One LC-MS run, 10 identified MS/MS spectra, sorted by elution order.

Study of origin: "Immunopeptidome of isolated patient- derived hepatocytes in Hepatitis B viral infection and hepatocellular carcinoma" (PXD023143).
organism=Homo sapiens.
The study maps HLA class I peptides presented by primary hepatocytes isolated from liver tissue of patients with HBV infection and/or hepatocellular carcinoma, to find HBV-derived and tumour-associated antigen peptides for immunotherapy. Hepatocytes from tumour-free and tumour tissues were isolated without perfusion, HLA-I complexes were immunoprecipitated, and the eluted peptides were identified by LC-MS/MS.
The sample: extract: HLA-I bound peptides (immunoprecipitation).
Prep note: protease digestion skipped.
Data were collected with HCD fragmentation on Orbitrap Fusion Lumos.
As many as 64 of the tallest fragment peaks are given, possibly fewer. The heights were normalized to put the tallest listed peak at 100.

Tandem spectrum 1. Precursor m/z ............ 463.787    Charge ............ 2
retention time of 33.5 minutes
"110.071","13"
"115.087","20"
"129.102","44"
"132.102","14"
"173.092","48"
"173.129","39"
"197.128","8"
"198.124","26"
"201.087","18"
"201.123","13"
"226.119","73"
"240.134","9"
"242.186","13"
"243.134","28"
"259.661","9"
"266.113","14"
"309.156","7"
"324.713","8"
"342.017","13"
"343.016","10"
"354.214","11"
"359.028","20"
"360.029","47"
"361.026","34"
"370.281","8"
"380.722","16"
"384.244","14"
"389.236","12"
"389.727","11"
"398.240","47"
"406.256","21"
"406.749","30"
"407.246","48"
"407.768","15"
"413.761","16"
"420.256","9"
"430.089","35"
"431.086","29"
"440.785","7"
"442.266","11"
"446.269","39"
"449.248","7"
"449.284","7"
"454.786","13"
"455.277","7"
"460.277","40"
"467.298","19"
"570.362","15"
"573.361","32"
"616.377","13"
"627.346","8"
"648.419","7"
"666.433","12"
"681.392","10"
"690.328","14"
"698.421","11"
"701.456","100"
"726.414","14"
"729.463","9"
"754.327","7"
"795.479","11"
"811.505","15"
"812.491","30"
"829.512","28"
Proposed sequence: PQKIKAEL
Chance of being right: 0.99
Marked peaks:
- y1, 132.102
- int AE-CO, 173.092
- a2, 198.124
- int AE, 201.087
- b2, 226.119
- int KI, 242.186
- y2-H2O, 243.134
- b6-H2O 2+, 324.713
- b3, 354.214
- int KIK, 370.281
- b7-H2O 2+, 389.236
- b7-NH3 2+, 389.727
- b7 2+, 398.240
- y7-H2O 2+, 406.256
- y7-NH3 2+, 406.749
- y4-H2O, 442.266
- b4-H2O, 449.284
- p-H2O 2+, 454.786
- p-NH3 2+, 455.277
- y4, 460.277
- b4, 467.298
- y5, 573.361
- b6-H2O, 648.419
- b6, 666.433
- y6, 701.456
- b7, 795.479
- y7-H2O, 811.505
- y7-NH3, 812.491
- y7, 829.512

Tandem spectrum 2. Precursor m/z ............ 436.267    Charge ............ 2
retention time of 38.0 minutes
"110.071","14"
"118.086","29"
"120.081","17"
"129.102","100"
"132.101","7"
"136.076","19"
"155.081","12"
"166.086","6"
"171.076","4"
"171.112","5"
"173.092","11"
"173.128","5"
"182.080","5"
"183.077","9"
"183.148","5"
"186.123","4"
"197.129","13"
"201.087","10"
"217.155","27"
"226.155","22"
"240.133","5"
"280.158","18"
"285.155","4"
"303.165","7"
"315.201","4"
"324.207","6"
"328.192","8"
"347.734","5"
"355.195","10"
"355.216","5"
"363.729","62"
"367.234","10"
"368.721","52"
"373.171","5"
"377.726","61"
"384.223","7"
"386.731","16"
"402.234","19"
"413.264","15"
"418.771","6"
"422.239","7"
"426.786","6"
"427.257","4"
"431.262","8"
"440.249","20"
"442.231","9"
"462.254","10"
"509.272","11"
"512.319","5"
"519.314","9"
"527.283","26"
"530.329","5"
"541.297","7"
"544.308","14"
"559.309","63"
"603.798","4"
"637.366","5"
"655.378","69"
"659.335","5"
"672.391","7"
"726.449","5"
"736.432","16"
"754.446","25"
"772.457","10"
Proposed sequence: (pyro)-QLKSSKVV
Chance of being right: 0.99
Marked peaks:
- y1, 118.086
- a2, 197.129
- y2, 217.155
- int KSS-H2O, 285.155
- int KSS, 303.165
- y6-H2O 2+, 315.201
- y6 2+, 324.207
- b6 2+, 328.192
- b7-H2O 2+, 368.721
- b7 2+, 377.726
- int SSKV, 402.234
- b4-H2O, 422.239
- p-H2O 2+, 427.257
- int KSSK, 431.262
- b4, 440.249
- b5-H2O, 509.272
- y5, 519.314
- b5, 527.283
- b6-H2O, 637.366
- b6, 655.378
- a7, 726.449
- b7-H2O, 736.432
- b7, 754.446

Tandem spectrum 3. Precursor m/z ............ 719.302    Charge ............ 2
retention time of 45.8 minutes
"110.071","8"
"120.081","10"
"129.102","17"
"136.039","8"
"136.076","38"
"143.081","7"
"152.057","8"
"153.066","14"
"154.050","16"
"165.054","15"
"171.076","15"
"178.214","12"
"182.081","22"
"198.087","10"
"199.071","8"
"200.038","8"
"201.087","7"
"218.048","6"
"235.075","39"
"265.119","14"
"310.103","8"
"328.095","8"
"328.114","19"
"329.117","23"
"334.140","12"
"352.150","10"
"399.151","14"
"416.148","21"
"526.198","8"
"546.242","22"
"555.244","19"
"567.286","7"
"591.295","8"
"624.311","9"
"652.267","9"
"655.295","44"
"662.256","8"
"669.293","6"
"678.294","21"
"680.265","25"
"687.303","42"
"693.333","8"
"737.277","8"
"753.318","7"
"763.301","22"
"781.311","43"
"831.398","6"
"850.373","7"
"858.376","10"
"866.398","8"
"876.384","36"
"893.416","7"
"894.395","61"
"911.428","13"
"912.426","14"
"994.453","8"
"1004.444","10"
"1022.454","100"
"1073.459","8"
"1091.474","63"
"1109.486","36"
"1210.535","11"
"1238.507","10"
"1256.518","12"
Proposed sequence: (pyro)-QSEAGSHTLQSM(ox)Y
Chance of being right: 0.99
Marked peaks:
- Imm-H, 110.071
- Imm-Y, 136.076
- a2, 171.076
- y1, 182.081
- b2, 199.071
- int EA, 201.087
- int SM(ox), 235.075
- y2-CH4SO, 265.119
- b3-H2O, 310.103
- b3, 328.114
- y2, 329.117
- y3-CH4SO, 352.150
- b4, 399.151
- y3, 416.148
- y4-H2O, 526.198
- b11-H2O 2+, 546.242
- b11 2+, 555.244
- a7, 652.267
- b7-H2O, 662.256
- b7, 680.265
- p-CH4SO 2+, 687.303
- a8, 753.318
- b8-H2O, 763.301
- b8, 781.311
- y7-CH4SO, 831.398
- a9, 866.398
- b9-H2O, 876.384
- b9, 894.395
- a10, 994.453
- b10-H2O, 1004.444
- b10, 1022.454
- b11-H2O, 1091.474
- b11, 1109.486
- b12-H2O, 1238.507
- b12, 1256.518

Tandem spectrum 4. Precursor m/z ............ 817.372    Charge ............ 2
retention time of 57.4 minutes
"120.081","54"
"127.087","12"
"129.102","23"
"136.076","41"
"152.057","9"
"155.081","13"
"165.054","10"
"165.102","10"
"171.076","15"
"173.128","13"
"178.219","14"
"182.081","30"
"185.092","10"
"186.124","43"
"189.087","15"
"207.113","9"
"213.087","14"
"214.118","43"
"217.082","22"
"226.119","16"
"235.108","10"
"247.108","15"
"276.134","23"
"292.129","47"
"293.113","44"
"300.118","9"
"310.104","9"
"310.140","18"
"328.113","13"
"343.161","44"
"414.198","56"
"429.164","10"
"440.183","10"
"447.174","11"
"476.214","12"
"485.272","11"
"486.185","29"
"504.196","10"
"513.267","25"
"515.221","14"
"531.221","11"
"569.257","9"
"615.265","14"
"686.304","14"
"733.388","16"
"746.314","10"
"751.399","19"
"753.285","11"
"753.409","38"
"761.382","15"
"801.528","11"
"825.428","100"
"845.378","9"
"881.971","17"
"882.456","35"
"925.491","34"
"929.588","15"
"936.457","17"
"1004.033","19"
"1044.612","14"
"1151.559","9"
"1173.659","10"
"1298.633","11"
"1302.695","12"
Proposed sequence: NVEAVSQTSSSSFQY
Chance of being right: 0.90
Marked peaks:
- Imm-F, 120.081
- Imm-Y, 136.076
- y1, 182.081
- a2, 186.124
- b2, 214.118
- y2-H2O, 292.129
- y2-NH3, 293.113
- y2, 310.140
- b3, 343.161
- b4, 414.198
- y3-NH3, 440.183
- a5, 485.272
- b5, 513.267

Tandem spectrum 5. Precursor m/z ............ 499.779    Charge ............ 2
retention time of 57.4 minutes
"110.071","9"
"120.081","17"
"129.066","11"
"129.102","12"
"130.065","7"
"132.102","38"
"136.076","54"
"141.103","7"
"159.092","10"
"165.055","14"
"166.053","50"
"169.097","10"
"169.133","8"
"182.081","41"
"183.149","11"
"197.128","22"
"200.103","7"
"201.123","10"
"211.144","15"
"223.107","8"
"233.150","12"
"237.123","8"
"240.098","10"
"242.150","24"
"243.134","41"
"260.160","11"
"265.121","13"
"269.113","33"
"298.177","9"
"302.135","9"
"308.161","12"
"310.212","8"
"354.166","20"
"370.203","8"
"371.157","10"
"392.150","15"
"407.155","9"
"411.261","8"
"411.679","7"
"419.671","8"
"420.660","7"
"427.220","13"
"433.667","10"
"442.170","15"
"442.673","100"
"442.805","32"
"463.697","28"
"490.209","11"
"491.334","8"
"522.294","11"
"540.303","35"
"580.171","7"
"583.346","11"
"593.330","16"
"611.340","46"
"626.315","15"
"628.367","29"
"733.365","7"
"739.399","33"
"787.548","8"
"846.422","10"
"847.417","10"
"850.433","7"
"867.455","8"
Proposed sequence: LPVTEAQQL
Chance of being right: 0.99
Marked peaks:
- y1, 132.102
- a2, 183.149
- b2, 211.144
- y2-H2O, 242.150
- y2-NH3, 243.134
- y2, 260.160
- int PVT, 298.177
- int TEA, 302.135
- b3, 310.212
- b4, 411.261
- int PVTE, 427.220
- b5-H2O, 522.294
- b5, 540.303
- a6, 583.346
- b6-H2O, 593.330
- b6, 611.340
- int PVTEAQ, 626.315
- b7, 739.399
- b8-NH3, 850.433
- b8, 867.455

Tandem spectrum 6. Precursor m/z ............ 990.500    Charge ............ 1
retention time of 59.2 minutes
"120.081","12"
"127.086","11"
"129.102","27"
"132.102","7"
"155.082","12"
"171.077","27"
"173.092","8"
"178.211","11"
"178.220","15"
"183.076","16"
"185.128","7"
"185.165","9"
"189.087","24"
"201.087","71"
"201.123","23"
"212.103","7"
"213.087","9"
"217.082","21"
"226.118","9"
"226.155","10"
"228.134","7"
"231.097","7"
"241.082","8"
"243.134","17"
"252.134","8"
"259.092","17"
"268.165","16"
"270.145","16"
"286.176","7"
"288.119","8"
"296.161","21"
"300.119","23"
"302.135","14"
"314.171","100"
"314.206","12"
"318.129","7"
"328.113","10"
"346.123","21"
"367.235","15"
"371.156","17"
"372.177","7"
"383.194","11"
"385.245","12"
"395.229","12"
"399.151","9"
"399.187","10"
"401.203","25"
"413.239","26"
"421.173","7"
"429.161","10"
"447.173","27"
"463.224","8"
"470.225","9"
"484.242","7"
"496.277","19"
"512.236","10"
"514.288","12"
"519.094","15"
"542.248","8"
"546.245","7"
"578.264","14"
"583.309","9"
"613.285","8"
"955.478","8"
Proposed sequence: EAIVTSEEL
Chance of being right: 0.99
Marked peaks:
- y1, 132.102
- a2, 173.092
- b2, 201.087
- y2-H2O, 243.134
- a3, 286.176
- int TSE-H2O, 300.119
- b3, 314.171
- int IVT, 314.206
- int TSE, 318.129
- int SEE-H2O, 328.113
- int SEE, 346.123
- y3-H2O, 372.177
- a4, 385.245
- b4-H2O, 395.229
- b4, 413.239
- int TSEE, 447.173
- b5-H2O, 496.277
- b5, 514.288
- y5, 578.264
- b6-H2O, 583.309

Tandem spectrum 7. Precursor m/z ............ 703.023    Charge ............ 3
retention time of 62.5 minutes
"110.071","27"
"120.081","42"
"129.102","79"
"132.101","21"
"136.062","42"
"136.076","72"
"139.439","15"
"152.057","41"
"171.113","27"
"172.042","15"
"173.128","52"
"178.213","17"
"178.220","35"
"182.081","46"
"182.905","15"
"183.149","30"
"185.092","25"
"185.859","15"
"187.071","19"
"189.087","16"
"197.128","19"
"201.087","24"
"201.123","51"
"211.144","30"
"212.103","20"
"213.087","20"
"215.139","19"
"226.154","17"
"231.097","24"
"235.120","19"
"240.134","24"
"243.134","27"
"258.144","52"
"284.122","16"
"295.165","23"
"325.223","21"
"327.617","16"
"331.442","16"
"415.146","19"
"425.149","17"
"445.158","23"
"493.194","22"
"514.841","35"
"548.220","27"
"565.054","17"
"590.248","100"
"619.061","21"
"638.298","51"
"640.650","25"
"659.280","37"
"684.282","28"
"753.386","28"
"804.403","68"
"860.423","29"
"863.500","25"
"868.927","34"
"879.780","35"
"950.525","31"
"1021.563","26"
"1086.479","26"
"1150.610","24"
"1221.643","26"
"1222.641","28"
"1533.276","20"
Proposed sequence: LGSLEGEAEAEASSPKGKFSL
Chance of being right: 0.99
Marked peaks:
- Imm-F, 120.081
- y1, 132.101
- b2, 171.113
- y2-H2O, 201.123
- b3-H2O, 240.134
- b3, 258.144
- y16 2+, 804.403
- y8, 863.500
- y17 2+, 868.927
- y9, 950.525
- y10, 1021.563
- b11, 1086.479
- y11, 1150.610
- y12, 1221.643
- y12 isotope, 1222.641

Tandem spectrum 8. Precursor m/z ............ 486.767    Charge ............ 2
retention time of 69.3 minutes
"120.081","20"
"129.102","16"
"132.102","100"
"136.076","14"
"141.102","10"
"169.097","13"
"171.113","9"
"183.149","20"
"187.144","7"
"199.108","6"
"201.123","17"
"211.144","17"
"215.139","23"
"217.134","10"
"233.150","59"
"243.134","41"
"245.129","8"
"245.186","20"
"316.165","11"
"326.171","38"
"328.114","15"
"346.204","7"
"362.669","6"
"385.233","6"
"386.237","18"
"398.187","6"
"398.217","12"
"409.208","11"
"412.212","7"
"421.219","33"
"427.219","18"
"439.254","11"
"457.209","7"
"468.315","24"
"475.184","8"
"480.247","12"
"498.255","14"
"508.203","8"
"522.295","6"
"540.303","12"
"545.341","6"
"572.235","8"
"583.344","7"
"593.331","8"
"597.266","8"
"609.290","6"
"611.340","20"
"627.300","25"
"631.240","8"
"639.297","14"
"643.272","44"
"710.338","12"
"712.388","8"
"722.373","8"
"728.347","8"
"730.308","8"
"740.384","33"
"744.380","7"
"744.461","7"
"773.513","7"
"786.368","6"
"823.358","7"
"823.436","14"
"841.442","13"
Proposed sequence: LPLDTAETL
Chance of being right: 0.98
Marked peaks:
- y1, 132.102
- a2, 183.149
- b2, 211.144
- y2-H2O, 215.139
- y2, 233.150
- int PLD, 326.171
- int PLDT, 427.219
- b4, 439.254
- int PLDTA, 498.255
- b5-H2O, 522.295
- b5, 540.303
- a6, 583.344
- b6-H2O, 593.331
- b6, 611.340
- int PLDTAE, 627.300
- a7, 712.388
- b7-H2O, 722.373
- b7, 740.384
- y7-H2O, 744.380

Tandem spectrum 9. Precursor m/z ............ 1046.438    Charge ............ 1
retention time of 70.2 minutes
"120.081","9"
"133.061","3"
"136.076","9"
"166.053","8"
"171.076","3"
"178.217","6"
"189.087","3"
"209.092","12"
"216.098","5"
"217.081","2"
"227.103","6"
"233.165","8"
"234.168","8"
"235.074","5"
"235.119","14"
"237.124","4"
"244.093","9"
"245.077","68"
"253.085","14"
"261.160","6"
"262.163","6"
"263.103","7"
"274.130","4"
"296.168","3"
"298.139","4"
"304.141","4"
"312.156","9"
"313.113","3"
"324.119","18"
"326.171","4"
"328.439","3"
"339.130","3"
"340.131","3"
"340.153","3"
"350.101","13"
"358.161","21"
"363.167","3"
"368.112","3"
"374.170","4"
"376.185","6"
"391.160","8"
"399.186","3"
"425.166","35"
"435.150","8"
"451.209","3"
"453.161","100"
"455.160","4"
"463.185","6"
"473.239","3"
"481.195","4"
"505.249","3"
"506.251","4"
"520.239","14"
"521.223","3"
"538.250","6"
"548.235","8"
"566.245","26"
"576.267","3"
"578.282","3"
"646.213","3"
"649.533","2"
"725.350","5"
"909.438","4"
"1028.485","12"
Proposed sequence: (pyro)-QPDELLDSM(ox)
Chance of being right: 0.99
Marked peaks:
- y1, 166.053
- y2-CH4SO, 189.087
- b2, 209.092
- y2-H2O, 235.074
- y2, 253.085
- b3, 324.119
- int DEL-H2O, 340.153
- y3-H2O, 350.101
- int DEL, 358.161
- y3, 368.112
- a4, 425.166
- b4-H2O, 435.150
- b4, 453.161
- y4-H2O, 463.185
- y4, 481.195
- a5, 538.250
- b5-H2O, 548.235
- b5, 566.245
- y5-H2O, 576.267

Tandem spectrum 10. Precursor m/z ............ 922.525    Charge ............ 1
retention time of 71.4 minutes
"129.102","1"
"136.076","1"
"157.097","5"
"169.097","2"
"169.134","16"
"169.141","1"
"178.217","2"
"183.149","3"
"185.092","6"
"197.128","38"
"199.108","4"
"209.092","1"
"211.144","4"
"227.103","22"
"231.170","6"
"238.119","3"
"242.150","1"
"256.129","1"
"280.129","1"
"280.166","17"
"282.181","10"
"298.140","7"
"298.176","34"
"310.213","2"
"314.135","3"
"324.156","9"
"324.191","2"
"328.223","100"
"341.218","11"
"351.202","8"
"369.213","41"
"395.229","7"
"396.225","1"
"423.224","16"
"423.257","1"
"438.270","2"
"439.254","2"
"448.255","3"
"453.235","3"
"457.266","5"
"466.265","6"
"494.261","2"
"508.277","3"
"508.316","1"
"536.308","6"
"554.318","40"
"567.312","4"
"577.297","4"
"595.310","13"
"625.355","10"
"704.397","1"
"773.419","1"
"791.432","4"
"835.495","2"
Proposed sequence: SPLAPEPVL
Chance of being right: 0.99
Marked peaks:
- a2, 157.097
- int AP, 169.097
- int PV-CO, 169.134
- int PL-CO, 183.149
- b2, 185.092
- int PV, 197.128
- int PE-CO, 199.108
- int PE-H2O, 209.092
- int PL, 211.144
- int PE, 227.103
- y2, 231.170
- int APE-H2O, 280.129
- int PLA, 282.181
- int APE, 298.140
- b3, 298.176
- y3-H2O, 310.213
- int PEP, 324.156
- y3, 328.223
- a4, 341.218
- b4-H2O, 351.202
- b4, 369.213
- int PEPV, 423.224
- a5, 438.270
- y4-H2O, 439.254
- b5-H2O, 448.255
- y4, 457.266
- b5, 466.265
- int PLAPE, 508.277
- y5-H2O, 536.308
- y5, 554.318
- a6, 567.312
- b6-H2O, 577.297
- b6, 595.310
- y6, 625.355
- b8-H2O, 773.419
- b8, 791.432
- y8, 835.495